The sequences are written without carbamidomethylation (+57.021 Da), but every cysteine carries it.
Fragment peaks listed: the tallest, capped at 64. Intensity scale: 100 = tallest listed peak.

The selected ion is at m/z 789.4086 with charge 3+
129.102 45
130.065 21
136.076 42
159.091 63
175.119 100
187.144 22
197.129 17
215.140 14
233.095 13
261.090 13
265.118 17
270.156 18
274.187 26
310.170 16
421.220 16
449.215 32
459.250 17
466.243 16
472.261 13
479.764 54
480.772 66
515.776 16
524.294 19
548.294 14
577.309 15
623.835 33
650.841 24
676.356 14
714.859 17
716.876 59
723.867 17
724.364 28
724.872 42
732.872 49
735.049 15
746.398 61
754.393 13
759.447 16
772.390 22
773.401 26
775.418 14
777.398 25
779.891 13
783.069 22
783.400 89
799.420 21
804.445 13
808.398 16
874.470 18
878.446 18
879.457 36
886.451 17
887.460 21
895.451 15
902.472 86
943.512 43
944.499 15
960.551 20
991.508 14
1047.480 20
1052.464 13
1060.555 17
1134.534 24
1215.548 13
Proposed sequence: EYRKPIDW[Dioxidation]GAASPAVQSFRR (low)
Measured neutral mass: 2365.204 Da
Fragment ions: 175.119 is y1, 783.400 is parent-H2O+++, 902.472 is b7, 480.772 is y8++, 159.091 is imm W, 732.872 is y13++, 943.512 is y8-NH3, 136.076 is imm Y, 724.872 is y13-NH3++ isotope, 623.835 is y12++, 449.215 is b3, 724.364 is y13-NH3++, 524.294 is y9++, 886.451 is y16-H2O++, 723.867 is y13-H2O++, 265.118 is a2, 515.776 is y9-NH3++, 421.220 is a3, 895.451 is y16++, 577.309 is b4, 548.294 is y4-NH3, 676.356 is y5-NH3, 775.418 is y6-NH3, 472.261 is y8-NH3++

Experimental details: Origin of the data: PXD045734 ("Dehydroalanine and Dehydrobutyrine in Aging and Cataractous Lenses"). The specimen is from Homo sapiens. Sample conditions: material: lens fiber cells; extract: urea-insoluble fraction; lens region: cortex. The protease here was trypsin. Precursors were fragmented using HCD; instrument: Q Exactive.